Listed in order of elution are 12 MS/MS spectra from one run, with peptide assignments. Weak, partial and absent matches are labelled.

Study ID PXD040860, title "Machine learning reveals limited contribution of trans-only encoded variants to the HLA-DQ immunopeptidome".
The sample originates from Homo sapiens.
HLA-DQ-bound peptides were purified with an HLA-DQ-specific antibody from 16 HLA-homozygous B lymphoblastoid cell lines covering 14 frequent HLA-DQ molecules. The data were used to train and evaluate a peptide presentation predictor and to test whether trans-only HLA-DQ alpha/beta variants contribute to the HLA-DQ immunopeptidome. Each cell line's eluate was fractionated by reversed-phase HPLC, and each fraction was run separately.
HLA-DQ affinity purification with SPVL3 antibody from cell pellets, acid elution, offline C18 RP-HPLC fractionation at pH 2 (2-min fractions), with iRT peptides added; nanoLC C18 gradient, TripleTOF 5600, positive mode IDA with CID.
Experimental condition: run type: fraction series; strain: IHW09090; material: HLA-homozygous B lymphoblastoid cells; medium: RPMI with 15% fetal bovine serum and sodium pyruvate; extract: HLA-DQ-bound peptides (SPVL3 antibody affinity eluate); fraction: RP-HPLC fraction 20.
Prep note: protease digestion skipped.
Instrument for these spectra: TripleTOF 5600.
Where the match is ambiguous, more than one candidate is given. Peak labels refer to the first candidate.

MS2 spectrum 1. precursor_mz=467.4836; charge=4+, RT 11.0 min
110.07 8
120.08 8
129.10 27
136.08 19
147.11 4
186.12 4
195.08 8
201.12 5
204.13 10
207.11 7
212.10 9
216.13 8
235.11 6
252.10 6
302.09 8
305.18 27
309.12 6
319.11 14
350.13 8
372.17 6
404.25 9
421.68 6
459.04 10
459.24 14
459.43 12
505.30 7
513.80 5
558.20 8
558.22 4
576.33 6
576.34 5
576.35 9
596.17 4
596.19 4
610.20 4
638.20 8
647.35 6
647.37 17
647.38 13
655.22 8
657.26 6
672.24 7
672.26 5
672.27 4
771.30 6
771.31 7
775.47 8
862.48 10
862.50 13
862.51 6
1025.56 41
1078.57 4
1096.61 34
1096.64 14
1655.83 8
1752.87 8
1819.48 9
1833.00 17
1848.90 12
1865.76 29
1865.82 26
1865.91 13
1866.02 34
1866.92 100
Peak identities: none made
Candidate: no confident match

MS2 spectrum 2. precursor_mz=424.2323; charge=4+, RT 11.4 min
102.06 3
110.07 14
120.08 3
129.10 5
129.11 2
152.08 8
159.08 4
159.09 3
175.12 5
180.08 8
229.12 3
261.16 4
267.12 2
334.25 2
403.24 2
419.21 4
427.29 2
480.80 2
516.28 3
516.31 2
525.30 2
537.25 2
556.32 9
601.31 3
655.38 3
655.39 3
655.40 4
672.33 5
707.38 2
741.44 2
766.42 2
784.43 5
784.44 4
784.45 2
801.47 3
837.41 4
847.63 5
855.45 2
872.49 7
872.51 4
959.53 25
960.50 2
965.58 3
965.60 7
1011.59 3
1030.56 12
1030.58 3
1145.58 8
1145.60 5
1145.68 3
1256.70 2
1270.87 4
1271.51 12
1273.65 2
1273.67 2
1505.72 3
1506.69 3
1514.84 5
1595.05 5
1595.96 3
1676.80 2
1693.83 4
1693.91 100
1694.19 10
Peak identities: none made
Candidate: unknown

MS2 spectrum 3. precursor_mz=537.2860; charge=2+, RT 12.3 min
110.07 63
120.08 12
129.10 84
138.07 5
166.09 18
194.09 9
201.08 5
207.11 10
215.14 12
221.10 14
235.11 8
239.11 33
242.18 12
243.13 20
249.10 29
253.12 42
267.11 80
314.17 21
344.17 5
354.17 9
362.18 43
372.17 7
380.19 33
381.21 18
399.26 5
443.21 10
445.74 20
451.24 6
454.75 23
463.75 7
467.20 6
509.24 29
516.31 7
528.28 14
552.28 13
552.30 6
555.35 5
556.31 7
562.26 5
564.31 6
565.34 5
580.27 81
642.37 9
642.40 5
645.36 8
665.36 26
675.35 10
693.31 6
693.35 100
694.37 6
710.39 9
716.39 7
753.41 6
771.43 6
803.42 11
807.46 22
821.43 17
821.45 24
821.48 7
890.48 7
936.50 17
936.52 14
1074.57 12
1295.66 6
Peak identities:
- 110.07: imm H
- 120.08: imm F
- 166.09: y1
- 215.14: int. EI-CO
- 235.11: y2-H2O
- 239.11: a2
- 242.18: int. LK
- 243.13: int. EI
- 249.10: b2-H2O
- 253.12: y2
- 267.11: b2
- 314.17: int. IEA
- 362.18: b3-H2O
- 380.19: b3
- 381.21: y3
- 443.21: int. EIEA
- 445.74: b8-H2O(2+)
- 454.75: b8(2+)
- 509.24: b4
- 528.28: prec-H2O(2+)
- 552.28: a5
- 562.26: b5-H2O
- 565.34: y5
- 580.27: b5
- 665.36: a6
- 675.35: b6-H2O
- 693.35: b6
- 694.37: y6
- 807.46: y7
- 821.45: b7
- 890.48: b8-H2O
- 936.50: y8
Candidate: HEIEALKSF
How sure: 90%

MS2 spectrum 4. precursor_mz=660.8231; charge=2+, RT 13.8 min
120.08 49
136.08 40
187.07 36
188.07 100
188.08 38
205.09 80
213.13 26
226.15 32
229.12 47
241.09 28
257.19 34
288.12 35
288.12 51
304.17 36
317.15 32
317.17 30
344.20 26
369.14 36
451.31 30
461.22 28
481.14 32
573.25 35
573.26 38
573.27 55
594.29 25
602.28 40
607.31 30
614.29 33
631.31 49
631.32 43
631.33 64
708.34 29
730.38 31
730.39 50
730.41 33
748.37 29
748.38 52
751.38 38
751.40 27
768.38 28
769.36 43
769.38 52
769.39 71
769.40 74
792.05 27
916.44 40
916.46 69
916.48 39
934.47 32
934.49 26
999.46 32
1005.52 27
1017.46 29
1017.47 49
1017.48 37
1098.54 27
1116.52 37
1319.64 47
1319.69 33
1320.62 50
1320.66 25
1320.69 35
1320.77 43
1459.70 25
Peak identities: none made
Candidate: unknown

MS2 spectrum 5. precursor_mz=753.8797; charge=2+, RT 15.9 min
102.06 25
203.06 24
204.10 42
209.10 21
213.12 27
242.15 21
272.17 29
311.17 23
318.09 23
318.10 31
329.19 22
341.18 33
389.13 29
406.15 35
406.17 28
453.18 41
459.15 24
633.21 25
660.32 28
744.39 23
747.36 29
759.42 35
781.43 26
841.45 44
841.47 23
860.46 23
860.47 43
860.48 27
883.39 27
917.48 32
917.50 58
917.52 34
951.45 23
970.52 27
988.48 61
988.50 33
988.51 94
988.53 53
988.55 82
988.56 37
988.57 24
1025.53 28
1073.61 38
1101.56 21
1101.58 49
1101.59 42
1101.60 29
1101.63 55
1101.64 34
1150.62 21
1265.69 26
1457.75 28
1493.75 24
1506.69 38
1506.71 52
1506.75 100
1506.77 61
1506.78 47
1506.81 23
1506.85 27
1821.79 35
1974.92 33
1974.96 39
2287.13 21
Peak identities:
- 204.10: y2
- 389.13: y4-NH3
- 406.15: y4
- 660.32: b6
- 747.36: b7
- 860.46: b8
- 917.48: b9
- 970.52: b10-H2O
- 988.51: b10
- 1101.59: b11
Candidate: FPKDTASLGAISDNA
How sure: 95%

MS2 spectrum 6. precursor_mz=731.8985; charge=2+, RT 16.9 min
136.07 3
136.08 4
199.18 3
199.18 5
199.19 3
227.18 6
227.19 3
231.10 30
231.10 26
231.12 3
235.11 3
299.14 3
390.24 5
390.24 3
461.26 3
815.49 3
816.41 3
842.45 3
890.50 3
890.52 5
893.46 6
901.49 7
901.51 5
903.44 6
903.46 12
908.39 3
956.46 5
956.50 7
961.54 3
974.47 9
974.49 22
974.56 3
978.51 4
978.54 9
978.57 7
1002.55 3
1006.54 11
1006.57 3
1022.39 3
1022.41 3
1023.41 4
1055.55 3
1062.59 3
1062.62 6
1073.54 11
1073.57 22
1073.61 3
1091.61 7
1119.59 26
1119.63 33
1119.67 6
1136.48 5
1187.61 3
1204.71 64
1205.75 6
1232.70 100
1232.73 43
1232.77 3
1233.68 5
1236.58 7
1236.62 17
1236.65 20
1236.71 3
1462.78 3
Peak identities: none made
Candidate: none found

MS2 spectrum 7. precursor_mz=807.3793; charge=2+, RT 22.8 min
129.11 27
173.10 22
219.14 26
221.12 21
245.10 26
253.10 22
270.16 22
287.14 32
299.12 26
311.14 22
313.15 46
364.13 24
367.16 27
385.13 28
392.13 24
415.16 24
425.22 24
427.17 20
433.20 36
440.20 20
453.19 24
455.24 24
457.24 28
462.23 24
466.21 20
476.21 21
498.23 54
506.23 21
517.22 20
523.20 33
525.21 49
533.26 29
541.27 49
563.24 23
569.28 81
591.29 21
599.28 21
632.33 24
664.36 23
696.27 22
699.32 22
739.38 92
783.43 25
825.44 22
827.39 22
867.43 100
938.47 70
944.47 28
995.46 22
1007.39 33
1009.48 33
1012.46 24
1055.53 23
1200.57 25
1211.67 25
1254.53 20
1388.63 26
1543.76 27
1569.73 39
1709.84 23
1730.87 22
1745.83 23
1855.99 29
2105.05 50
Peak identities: none made
Candidate: none found

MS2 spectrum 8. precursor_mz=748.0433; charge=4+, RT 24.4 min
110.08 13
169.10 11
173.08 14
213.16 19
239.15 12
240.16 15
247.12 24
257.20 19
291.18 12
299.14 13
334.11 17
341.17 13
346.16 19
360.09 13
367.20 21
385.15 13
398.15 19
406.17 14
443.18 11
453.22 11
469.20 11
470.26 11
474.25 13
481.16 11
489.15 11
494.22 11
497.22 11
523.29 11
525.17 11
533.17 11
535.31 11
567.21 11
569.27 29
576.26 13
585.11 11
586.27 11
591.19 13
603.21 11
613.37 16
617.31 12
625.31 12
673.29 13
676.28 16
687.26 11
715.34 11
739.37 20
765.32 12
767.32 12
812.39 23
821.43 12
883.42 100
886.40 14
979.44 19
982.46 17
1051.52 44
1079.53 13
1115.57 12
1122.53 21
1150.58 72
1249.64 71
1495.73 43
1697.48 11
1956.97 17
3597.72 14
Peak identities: none made
Candidate: no confident match

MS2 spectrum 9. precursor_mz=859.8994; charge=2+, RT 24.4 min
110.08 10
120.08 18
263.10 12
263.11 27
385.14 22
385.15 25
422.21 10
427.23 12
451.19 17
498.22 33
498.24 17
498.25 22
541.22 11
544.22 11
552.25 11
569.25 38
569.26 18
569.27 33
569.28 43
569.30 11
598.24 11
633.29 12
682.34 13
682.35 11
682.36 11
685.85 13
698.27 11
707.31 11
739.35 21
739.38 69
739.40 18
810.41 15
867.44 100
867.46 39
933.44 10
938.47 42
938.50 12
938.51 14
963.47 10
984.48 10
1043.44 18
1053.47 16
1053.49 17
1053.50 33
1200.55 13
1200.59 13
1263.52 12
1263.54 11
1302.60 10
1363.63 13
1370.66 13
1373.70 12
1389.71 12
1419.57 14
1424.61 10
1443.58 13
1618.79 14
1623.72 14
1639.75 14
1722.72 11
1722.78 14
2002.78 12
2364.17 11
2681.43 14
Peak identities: none made
Candidate: unassigned

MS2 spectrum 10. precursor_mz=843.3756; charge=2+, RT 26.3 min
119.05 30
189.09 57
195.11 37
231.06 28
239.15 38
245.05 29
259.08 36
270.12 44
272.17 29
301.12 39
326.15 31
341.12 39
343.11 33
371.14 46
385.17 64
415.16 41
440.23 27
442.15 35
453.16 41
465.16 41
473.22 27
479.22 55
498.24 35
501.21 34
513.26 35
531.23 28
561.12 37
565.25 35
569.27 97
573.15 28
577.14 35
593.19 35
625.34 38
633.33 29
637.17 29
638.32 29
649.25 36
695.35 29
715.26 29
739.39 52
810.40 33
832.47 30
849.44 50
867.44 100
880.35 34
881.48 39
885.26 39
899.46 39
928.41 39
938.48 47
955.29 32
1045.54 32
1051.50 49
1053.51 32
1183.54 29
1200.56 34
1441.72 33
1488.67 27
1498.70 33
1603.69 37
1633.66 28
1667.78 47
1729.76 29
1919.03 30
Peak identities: none made
Candidate: no peptide assigned

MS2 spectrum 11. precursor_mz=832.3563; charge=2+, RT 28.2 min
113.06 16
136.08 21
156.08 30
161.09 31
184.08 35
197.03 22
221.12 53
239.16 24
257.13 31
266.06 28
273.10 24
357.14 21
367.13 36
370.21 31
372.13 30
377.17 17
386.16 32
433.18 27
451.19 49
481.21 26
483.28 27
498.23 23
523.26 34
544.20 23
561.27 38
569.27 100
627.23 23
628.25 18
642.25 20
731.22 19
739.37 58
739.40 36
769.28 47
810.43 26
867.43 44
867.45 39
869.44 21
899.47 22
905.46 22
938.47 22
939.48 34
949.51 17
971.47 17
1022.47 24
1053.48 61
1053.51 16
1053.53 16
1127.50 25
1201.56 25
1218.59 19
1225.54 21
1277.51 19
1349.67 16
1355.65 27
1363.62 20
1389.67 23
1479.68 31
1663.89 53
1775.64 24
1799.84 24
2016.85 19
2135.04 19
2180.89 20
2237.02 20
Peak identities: none made
Candidate: unassigned

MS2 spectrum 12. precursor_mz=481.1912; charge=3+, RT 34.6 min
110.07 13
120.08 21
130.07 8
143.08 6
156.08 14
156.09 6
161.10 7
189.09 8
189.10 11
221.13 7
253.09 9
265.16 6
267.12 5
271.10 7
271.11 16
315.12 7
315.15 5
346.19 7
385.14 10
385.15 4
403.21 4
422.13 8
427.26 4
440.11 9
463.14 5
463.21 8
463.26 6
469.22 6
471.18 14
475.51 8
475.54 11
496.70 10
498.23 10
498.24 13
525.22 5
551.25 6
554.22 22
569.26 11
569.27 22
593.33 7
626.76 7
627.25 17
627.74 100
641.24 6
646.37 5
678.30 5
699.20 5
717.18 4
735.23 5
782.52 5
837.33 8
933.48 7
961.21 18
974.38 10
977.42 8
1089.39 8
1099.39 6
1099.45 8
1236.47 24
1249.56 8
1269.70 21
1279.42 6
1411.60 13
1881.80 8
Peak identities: none made
Candidate: no confident match